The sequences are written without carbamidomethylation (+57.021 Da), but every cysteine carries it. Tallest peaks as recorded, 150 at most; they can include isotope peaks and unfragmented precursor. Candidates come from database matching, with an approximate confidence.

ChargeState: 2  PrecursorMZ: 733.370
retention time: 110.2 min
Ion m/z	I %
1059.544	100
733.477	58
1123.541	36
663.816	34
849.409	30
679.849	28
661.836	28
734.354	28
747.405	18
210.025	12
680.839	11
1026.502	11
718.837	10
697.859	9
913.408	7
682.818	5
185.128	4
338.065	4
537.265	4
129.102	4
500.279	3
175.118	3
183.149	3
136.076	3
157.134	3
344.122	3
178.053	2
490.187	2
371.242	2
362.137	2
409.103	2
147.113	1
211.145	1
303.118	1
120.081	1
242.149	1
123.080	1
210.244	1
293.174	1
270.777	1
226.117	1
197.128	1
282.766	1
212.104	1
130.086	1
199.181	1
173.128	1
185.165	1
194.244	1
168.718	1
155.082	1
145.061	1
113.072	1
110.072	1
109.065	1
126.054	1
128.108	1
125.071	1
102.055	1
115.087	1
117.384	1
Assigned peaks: 102.06 -> imm(E) | 120.08 -> imm(F) | 157.13 -> a2+ | 175.12 -> y1+ | 185.13 -> b2+ | 242.15 -> b3+ | 371.24 -> y3-CH4SO+ | 500.28 -> y4-CH4SO+ | 697.86 -> y12++ | 849.41 -> y7-CH4SO+ | 913.41 -> y7+ | 1026.50 -> y8+ | 1059.54 -> y9-CH4SO+ | 1123.54 -> y9+
Sequence: ALGTPLSFDELM[Oxidation]R (0.99)
Modifications: oxidation on M12
Elemental formula: C64H104N16O21S
Theoretical neutral mass: 1464.7283 Da
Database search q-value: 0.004
Neutral mass: 1464.725 Da
Residues the ladder does not order: S7-M12

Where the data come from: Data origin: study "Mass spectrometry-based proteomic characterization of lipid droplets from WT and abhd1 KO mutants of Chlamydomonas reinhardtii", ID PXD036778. Biological source: Chlamydomonas reinhardtii. Lipid droplets isolated by sucrose gradient flotation from French-press lysed N-starved cells, detergent and salt washed, trypsin digested, nanoLC-MS/MS on Q Exactive HF, label-free. Digest: trypsin. Instrument = Q Exactive HF.